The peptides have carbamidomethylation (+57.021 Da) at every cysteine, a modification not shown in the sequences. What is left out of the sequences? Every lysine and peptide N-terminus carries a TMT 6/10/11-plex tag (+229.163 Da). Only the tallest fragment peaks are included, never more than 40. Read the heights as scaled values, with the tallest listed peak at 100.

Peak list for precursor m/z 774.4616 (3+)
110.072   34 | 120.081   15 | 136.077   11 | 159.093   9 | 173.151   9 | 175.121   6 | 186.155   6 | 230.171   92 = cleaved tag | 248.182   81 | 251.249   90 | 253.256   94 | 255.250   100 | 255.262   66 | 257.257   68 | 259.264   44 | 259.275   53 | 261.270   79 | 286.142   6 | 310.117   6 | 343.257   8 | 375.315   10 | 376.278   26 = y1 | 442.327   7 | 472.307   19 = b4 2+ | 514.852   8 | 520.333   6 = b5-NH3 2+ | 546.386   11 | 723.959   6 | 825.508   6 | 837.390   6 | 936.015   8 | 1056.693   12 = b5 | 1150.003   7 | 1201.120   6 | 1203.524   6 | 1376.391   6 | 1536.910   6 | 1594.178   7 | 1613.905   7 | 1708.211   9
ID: NKLELLTGSQSANMK
Estimated confidence: 0.60
Also possible: HPYNHAKLRNAGQK (confidence 0.05); something else (confidence 0.35)
Different peptides fit this precursor.
Measured neutral mass: 2320.363 Da

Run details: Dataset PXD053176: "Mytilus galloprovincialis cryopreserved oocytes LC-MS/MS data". The specimen is from Mytilus galloprovincialis. Recorded for this sample: material: oocytes; multiplexed conditions: seawater control, DMSO 1.5 M, ethylene glycol 1.5 M, each cryoprotectant with flash freezing or monitored slow freezing; fraction: 8. The digestion used trypsin. Acquisition was done on LTQ Orbitrap Elite.